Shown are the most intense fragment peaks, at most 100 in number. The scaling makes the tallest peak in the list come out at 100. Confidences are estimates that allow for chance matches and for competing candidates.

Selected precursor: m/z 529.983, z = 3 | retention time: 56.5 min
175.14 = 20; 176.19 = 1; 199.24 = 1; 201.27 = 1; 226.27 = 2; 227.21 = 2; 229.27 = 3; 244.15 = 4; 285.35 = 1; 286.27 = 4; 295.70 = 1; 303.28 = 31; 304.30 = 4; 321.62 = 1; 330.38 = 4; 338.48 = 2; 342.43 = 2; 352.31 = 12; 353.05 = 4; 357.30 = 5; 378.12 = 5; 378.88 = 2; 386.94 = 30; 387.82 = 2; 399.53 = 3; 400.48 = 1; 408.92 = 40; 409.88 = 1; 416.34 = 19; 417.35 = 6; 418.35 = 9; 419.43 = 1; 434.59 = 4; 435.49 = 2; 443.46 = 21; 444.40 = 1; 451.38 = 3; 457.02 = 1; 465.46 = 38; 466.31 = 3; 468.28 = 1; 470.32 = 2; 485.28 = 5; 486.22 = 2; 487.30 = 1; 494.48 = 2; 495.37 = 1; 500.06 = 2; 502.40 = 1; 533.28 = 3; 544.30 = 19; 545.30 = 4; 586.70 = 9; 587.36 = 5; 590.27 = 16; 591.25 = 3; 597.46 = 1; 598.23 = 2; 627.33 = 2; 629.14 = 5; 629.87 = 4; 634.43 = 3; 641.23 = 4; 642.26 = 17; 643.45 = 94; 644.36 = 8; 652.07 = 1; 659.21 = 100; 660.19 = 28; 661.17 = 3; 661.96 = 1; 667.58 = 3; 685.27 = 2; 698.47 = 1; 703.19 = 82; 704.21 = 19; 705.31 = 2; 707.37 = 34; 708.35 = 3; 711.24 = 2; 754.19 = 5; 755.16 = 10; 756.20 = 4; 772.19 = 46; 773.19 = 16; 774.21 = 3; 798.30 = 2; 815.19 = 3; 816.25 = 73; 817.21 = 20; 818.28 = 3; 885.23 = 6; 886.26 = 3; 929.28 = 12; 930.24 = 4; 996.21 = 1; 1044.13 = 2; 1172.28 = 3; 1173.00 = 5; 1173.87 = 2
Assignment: [iTRAQ8plex]-IDGLLIDQIQR, very high
Molecular formula: C63[13C]7H122N19[15N]O21
Calculated monoisotopic mass: 1586.9299 Da
Explained intensity: 82%
Peak assignments: 175.14 (y1) | 303.28 (y2) | 330.38 (y5^2+) | 352.31 (b4^2+) | 386.94 (y6^2+) | 408.92 (b5^2+) | 416.34 (y3) | 417.35 (y3 13C) | 418.35 (b1) | 419.43 (b1 13C) | 443.46 (y7^2+) | 465.46 (b6^2+) | 533.28 (b2) | 544.30 (y4) | 545.30 (y4 13C) | 586.70 (b8^2+) | 590.27 (b3) | 591.25 (b3 13C) | 642.26 (y5-NH3) | 643.45 (b9^2+) | 659.21 (y5) | 660.19 (y5 13C) | 685.27 (b4-H2O) | 703.19 (b4) | 704.21 (b4 13C) | 707.37 (b10^2+) | 772.19 (y6) | 773.19 (y6 13C) | 816.25 (b5) | 817.21 (b5 13C) | 929.28 (b6) | 930.24 (b6 13C)

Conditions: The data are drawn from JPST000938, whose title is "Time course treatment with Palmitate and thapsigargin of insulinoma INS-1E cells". Sample organism: Rattus rattus. Sample details: material: INS-1E insulinoma cells; strain: INS-1E. Cleavage enzyme: trypsin. Instrument used: LTQ Orbitrap Velos. Fragmentation used: CID. Expect fragment mass errors of up to 0.5 m/z.